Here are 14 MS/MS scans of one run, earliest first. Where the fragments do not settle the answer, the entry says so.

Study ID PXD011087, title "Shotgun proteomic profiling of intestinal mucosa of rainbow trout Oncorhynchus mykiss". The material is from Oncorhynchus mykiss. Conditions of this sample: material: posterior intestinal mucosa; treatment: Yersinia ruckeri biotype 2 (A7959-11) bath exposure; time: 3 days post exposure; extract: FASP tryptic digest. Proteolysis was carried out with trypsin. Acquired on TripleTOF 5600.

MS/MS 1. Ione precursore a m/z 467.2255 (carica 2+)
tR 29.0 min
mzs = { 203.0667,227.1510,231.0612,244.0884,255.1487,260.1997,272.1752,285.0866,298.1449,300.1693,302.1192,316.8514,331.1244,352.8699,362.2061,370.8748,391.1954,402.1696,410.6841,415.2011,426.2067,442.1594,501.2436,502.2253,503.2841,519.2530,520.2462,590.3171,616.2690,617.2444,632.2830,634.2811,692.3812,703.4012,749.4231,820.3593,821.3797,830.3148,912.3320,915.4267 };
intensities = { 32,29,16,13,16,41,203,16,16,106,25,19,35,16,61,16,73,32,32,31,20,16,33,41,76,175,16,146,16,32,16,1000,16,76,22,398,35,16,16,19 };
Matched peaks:
391.20,y3+ +SER
519.25,y4+ +Q
634.28,y5+ +D
820.36,y6+ +W
410.68,y6++
300.17,b2+ +LW
415.20,b3+ +D
501.24,y4-H2O+
502.23,y4-NH3+
616.27,y5-H2O+
402.17,y6-NH3++
272.18,a2+
331.12,int DQS
Assignment: LWDQSER
Reliability: almost certain, 98%
Other candidates: none found
Mods: none | Mass error: +1.3 ppm | Precursor neutral mass: 932.436 Da

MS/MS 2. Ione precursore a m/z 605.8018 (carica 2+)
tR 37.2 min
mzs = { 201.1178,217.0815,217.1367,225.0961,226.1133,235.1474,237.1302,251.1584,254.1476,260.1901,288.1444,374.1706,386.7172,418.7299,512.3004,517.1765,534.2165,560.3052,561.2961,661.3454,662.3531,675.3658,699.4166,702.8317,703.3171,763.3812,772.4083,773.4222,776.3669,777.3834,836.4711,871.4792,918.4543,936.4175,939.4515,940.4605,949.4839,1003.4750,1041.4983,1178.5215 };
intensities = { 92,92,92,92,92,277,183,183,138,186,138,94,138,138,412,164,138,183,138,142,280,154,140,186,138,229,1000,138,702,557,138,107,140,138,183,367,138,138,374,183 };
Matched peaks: nothing assigned
Assignment: no peptide assigned
Precursor neutral mass: 1209.589 Da

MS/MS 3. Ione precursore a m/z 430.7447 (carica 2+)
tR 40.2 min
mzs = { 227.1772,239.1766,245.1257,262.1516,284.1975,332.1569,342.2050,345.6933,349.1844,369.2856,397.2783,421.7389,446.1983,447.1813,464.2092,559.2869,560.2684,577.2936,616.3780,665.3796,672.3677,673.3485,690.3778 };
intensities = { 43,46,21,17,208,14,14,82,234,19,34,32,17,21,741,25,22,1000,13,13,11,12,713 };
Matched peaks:
262.15,y2+ +SR
349.18,y3+ +S
464.21,y4+ +D
577.29,y5+ +L
690.38,y6+ +L
345.69,y6++
284.20,b3+ +GLL
397.28,b4+ +L
245.13,y2-NH3+
332.16,y3-NH3+
446.20,y4-H2O+
447.18,y4-NH3+
559.29,y5-H2O+
560.27,y5-NH3+
672.37,y6-H2O+
673.35,y6-NH3+
369.29,a4+
421.74,parent-H2O++
227.18,int LL
342.21,int LLD
Assignment: GLLLDSSR
Reliability: almost certain, 99%
Other candidates: none found
Mods: none | Mass error: -1.7 ppm | Precursor neutral mass: 859.475 Da

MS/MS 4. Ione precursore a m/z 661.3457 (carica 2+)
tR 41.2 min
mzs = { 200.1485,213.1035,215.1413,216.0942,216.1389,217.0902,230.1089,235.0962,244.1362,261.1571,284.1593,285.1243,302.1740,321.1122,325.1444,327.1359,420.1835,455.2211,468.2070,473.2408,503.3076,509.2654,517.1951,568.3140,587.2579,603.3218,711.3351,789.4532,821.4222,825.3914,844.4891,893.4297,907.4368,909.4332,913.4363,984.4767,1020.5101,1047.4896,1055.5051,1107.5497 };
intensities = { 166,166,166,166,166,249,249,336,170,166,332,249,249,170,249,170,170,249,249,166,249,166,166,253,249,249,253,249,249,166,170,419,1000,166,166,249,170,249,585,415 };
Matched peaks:
509.27,y5+
907.44,y9+
1020.51,y10+ +L
1107.55,y11+ +S
215.14,b2+ +TI
302.17,b3+ +S
284.16,b3-H2O+
Assignment: TISLPVDSSSTSK
Reliability: highly likely, 90%
Other candidates: none found
Mods: none | Mass error: -0.3 ppm | Precursor neutral mass: 1320.677 Da

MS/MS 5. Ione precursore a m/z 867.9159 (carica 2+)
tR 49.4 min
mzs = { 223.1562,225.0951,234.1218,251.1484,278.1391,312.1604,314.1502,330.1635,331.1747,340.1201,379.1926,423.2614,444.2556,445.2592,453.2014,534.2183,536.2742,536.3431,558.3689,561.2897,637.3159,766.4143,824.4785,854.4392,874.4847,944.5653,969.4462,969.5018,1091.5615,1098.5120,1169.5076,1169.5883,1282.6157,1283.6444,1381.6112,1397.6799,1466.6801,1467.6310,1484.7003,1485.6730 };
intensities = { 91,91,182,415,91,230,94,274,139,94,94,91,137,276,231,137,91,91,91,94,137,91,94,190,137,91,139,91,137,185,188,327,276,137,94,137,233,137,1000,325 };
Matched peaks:
854.44,y8+
969.45,y9+ +D
1098.51,y10+ +E
1282.62,y12+ +LA
1397.68,y13+ +D
1484.70,y14+ +S
251.15,b2+ +LH
453.20,b4+ +SD
1466.68,y14-H2O+
1467.63,y14-NH3+
223.16,a2+
Assignment: LHSDLAEDVATSSSFR
Reliability: highly likely, 90%
Other candidates: none found
Mods: none | Mass error: -2.8 ppm | Precursor neutral mass: 1733.817 Da

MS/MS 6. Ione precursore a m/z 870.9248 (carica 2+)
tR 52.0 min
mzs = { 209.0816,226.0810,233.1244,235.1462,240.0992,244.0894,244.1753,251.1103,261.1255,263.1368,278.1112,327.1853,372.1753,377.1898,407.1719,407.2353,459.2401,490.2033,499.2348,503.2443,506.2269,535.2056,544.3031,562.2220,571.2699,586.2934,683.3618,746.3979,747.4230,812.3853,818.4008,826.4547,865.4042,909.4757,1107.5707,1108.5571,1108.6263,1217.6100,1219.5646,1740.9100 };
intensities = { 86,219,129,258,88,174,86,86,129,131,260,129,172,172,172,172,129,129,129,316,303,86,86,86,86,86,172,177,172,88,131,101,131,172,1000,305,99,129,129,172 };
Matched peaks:
407.24,y3+ +YPK
746.40,y6+ +PLE
909.48,y7+ +Y
1107.57,y9+ +PT
263.14,b2+ +VY
506.23,b4+ +NE
1217.61,y10-H2O+
812.39,y13-H2O++
235.15,a2+
Assignment: VYNEQPTYPLEYPK
Reliability: highly likely, 90%
Other candidates: none found
Mods: none | Mass error: -3.2 ppm | Precursor neutral mass: 1739.835 Da

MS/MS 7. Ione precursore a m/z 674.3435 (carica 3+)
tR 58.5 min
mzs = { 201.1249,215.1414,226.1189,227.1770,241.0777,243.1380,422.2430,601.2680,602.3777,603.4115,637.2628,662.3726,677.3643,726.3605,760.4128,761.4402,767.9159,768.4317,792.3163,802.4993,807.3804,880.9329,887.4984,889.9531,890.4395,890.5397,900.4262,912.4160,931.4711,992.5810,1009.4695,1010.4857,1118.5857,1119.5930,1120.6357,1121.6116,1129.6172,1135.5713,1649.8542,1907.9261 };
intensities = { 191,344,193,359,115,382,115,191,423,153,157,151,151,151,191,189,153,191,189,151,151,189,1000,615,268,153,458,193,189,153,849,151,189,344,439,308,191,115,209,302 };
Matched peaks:
677.36,y6+
887.50,y8+ +PL
767.92,y13++
1649.85,y14+ +D
889.95,y15++ +E
1907.93,y16+ +E
215.14,a2+
Assignment: LEEDYELNKPLTQLGMK
Reliability: highly likely, 90%
Other candidates: none found
Mods: none | Mass error: -5.0 ppm | Precursor neutral mass: 2020.009 Da

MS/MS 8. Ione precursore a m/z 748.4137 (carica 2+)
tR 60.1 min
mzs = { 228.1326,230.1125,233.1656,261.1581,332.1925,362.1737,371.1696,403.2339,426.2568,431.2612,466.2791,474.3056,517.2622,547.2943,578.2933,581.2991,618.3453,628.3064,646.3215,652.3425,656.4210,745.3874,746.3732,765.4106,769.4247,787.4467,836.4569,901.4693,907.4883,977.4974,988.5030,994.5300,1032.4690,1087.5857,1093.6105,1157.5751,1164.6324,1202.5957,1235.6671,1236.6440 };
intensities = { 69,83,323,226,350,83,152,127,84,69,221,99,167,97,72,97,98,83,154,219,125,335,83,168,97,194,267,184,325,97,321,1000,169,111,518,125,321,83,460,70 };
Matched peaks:
466.28,y3+ +KYR
581.30,y4+ +D
652.34,y5+ +A
765.41,y6+ +L
836.46,y7+ +A
907.49,y8+ +A
994.53,y9+ +S
1093.61,y10+ +V
547.29,y10++
1164.63,y11+ +A
1235.67,y12+ +A
618.35,y12++
261.16,b2+ +FL
332.19,b3+ +A
403.23,b4+ +A
977.50,y9-NH3+
233.17,a2+
230.11,int SAA
Assignment: FLAAVSAALADKYR
Reliability: almost certain, 99%
Other candidates: none found
Mods: none | Mass error: -4.4 ppm | Precursor neutral mass: 1494.813 Da

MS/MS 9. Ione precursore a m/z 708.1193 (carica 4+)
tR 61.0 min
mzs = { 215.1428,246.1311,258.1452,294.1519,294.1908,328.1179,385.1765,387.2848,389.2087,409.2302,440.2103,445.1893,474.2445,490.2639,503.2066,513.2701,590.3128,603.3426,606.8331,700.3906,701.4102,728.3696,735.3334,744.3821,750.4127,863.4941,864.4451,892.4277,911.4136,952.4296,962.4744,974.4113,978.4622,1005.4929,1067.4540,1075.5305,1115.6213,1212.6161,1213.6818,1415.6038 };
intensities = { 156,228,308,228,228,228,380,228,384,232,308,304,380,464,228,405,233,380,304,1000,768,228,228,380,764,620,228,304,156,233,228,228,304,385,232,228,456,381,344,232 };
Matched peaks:
389.21,y3+ +NQK
490.26,y4+ +T
603.34,y5+ +I
700.39,y6+ +P
1115.62,y10+
606.83,y11++ +P
440.21,b4+
892.43,b8+
1005.49,b9+ +I
258.15,y2-NH3+
1212.62,b22-NH3++
Assignment: (-17.03)-QTVQDTVHIFQHSIPTEGKPITNQK
Reliability: highly likely, 90%
Other candidates: none found
Mods: cyclisation to pyroglutamate on the N-terminus | Mass error: +0.8 ppm | Precursor neutral mass: 2828.448 Da

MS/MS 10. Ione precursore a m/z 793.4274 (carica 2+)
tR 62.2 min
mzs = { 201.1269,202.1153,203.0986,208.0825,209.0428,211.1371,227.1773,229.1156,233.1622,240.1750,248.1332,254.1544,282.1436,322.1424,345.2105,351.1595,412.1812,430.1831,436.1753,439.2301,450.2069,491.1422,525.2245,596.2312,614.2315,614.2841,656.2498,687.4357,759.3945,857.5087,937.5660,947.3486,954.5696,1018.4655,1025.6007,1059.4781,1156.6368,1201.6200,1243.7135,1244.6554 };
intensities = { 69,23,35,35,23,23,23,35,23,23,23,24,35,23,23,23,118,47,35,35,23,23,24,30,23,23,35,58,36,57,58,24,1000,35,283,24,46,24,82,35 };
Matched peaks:
857.51,y8+
954.57,y9+ +P
1025.60,y10+ +A
1156.64,y11+ +M
229.12,b2+ +DL
430.18,b4+ +NS
412.18,b4-H2O+
Assignment: DLNSMAPGLTIQAVR
Reliability: highly likely, 90%
Other candidates: none found
Mods: none | Mass error: +6.9 ppm | Precursor neutral mass: 1584.840 Da

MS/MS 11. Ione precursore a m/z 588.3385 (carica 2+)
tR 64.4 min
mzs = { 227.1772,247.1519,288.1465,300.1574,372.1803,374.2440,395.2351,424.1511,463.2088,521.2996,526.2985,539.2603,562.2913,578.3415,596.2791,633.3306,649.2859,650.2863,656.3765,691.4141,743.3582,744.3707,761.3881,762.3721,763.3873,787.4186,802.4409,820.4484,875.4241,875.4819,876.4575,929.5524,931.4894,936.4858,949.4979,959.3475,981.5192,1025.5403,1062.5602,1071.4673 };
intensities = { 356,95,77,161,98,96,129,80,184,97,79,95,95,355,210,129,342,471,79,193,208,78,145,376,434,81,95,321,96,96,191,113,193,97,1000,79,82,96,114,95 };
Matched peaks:
374.24,y3+ +NLK
521.30,y4+ +F
691.41,y6+ +LG
820.45,y7+ +E
949.50,y8+ +E
227.18,b2+ +LI
802.44,b7+
931.49,y8-H2O+
300.16,int ELG
Assignment: LIEELGFNLK
Reliability: highly likely, 85%
Other candidates: none found
Mods: none | Mass error: +2.3 ppm | Precursor neutral mass: 1174.662 Da

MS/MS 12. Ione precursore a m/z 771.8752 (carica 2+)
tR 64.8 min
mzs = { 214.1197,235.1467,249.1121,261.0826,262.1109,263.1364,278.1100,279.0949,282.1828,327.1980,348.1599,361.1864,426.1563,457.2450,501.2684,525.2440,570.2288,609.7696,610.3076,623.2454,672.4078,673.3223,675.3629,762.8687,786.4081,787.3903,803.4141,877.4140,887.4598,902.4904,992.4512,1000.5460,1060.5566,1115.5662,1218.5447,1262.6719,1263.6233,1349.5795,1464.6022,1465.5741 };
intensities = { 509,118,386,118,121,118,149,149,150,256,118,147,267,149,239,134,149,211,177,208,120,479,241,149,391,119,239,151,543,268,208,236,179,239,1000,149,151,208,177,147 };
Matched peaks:
803.41,y7+
902.49,y8+ +V
1060.56,y10+ +SA
570.23,b5+
786.41,y7-NH3+
623.25,b6-H2O+
762.87,parent-H2O++
Assignment: (-17.03)-QHSFSAVMHFAGLK
Reliability: about even, 40%
Other candidates: none found
Precursor neutral mass: 1541.736 Da

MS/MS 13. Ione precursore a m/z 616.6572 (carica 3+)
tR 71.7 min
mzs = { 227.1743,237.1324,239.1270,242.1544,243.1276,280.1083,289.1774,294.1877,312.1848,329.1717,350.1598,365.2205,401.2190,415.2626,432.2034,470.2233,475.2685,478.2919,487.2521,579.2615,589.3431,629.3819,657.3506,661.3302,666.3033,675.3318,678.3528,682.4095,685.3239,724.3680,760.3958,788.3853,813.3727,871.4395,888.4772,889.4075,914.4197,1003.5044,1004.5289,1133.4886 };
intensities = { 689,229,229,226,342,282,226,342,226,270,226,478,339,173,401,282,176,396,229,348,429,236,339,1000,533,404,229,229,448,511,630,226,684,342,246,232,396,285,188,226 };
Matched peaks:
475.27,y4+
661.33,y6+ +GE
760.40,y7+ +V
227.17,b2+ +LI
682.41,b6+
871.44,y8-NH3+
Assignment: LIILNDYDQVGEWAAK
Reliability: highly likely, 90%
Other candidates: none found
Mods: none | Mass error: +1.8 ppm | Precursor neutral mass: 1846.950 Da

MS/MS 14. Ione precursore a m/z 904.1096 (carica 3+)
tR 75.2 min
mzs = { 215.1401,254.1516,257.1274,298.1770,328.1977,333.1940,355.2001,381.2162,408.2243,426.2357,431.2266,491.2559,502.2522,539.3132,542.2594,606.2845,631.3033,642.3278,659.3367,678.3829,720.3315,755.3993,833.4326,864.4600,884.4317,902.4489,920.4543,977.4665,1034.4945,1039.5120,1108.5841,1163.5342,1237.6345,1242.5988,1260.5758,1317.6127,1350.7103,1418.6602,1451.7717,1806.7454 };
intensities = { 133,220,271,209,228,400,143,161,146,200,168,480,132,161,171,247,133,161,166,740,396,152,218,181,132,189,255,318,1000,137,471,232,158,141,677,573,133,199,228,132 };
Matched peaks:
333.19,y2+ +WK
491.26,y4+ +GT
606.28,y5+ +D
720.33,y6+ +N
977.47,y9+ +GSL
1034.49,y10+ +G
1163.53,y11+ +E
1260.58,y12+ +P
1317.61,y13+ +G
1418.66,y14+ +T
920.45,b9+
1242.60,y12-H2O+
254.15,b3-H2O+
355.20,b4-H2O+
426.24,b5-H2O+
539.31,b6-H2O+
755.40,b8-H2O+
902.45,b9-H2O+
215.14,int TL
Assignment: GTLTALESFLTASTGPEGGSLNDGTWK
Reliability: highly likely, 90%
Other candidates: none found
Mods: none | Mass error: -2.4 ppm | Precursor neutral mass: 2709.307 Da